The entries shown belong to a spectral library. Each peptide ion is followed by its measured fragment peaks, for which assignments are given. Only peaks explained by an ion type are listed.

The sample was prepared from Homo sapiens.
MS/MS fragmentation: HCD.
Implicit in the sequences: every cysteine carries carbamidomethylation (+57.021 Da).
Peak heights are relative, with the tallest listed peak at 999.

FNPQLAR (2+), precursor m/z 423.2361
120.0809 <645> <imm F> | 158.0921 <22> <y1-NH3> | 175.1188 <135> <y1> | 198.1238 <27> <internal-PQ-CO> | 226.1185 <158> <internal-PQ> | 229.1287 <20> <y2-NH3> | 234.1234 <30> <a2> | 245.0919 <211> <b2-NH3> |
246.1559 <58> <y2> | 262.1183 <143> <b2> | 284.1658 <67> <y5-NH3++> | 292.6790 <280> <y5++> | 339.2019 <58> <internal-PQL> | 342.1427 <11> <b3-NH3> | 342.2131 <18> <y3-NH3> | 359.2396 <227> <y3> |
410.2408 <26> <internal-PQLA> | 469.2854 <27> <y4-H2O> | 470.2720 <76> <y4-NH3> | 487.2983 <195> <y4> | 567.3244 <40> <y5-NH3> | 584.3510 <999> <y5> | 698.3967 <25> <y6>
How sure: very high

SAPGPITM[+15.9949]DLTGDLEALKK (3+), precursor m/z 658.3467
102.0549 <32> <imm E> | 127.0867 <107> <internal-PG-CO> | 129.1023 <436> <y1-H2O> | 130.0864 <84> <y1-NH3> | 131.0816 <999> <a2> | 147.1128 <185> <y1> | 155.0815 <349> <internal-PG> | 159.0764 <437> <b2> |
183.1492 <126> <internal-PI-CO> | 201.1236 <65> <internal-DL-CO> | 211.1441 <27> <internal-PI> | 215.1389 <38> <internal-IT> | 229.1181 <30> <internal-DL> | 242.1863 <64> <internal-LK> | 243.1338 <40> <internal-LE> | 249.0908 <42> <internal-TM[+15.9949]> |
252.1344 <52> <internal-PGP> | 256.1295 <30> <b3> | 263.0692 <66> <internal-M[+15.9949]D> | 268.1660 <35> <internal-GPI> | 274.1037 <74> <internal-TGD> | 275.2079 <225> <y2> | 295.1404 <29> <b4-H2O> | 313.1500 <39> <b4> |
364.1171 <230> <internal-TM[+15.9949]D> | 365.2184 <442> <internal-PGPI> | 369.2137 <28> <internal-GPIT> | 387.1859 <33> <internal-DLTG> | 388.2915 <105> <y3> | 459.3290 <194> <y4> | 466.2664 <83> <internal-PGPIT> | 574.2534 <60> <internal-PITM[+15.9949]D> |
588.3719 <228> <y5> | 613.3015 <84> <internal-PGPITM[+15.9949]> | 701.4564 <160> <y6> | 816.4838 <135> <y7> | 873.5056 <734> <y8> | 907.9852 <39> <y17++> | 956.5424 <28> <y9-H2O> | 974.5519 <666> <y9> |
1087.6366 <70> <y10> | 1202.6639 <62> <y11>
How sure: very high